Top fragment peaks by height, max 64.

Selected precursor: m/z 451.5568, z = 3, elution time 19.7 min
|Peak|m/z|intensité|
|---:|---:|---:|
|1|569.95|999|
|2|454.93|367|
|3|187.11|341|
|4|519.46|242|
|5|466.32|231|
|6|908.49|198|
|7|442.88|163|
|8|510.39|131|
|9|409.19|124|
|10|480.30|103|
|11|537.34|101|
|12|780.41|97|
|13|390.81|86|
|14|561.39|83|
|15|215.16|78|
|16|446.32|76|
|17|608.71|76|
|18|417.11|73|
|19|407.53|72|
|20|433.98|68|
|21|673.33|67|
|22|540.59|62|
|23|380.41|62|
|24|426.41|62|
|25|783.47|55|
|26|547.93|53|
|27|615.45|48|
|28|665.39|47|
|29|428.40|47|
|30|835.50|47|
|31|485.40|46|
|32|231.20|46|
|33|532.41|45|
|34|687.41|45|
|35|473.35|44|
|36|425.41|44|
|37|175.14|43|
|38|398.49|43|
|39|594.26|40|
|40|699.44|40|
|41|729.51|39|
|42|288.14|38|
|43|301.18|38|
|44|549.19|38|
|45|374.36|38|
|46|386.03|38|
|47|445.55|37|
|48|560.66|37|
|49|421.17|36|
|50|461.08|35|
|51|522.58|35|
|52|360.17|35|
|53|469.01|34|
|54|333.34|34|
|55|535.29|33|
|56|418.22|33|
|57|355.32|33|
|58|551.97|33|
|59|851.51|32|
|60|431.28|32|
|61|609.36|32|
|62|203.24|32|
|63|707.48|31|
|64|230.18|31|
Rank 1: DVTEGADKAPH(+57.02)R
Estimated confidence: tentative
Close rivals: DVTEGADK(+57.02)APHR, doubtful
The peaks do not settle the modification site.
Fragment assignments, taking the likeliest candidate: 175.14 y_1, 187.11 a_2, 215.16 b_2, 390.81 y_6++, 426.41 y_7++, 454.93 y_8++, 466.32 y_3, 510.39 y_9-H2O++, 519.46 y_9++, 537.34 y_4, 569.95 y_10++, 665.39 y_5, 780.41 y_6, 851.51 y_7, 908.49 y_8

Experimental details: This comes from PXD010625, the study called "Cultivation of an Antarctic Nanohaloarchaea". Sample details: run type: fraction series; organism: Candidatus Nanohaloarchaeum antarcticus with Halorubrum lacusprofundi (enrichment co-culture); material: cells (whole cell protein extract); extract: SDS-PAGE gel slice, in-gel trypsin digest; fraction: gel slice 52-95 kDa. Proteins were digested with trypsin. The experiment used Orbitrap Fusion Lumos as its mass spectrometer. Fragment m/z values are accurate only to about 0.5.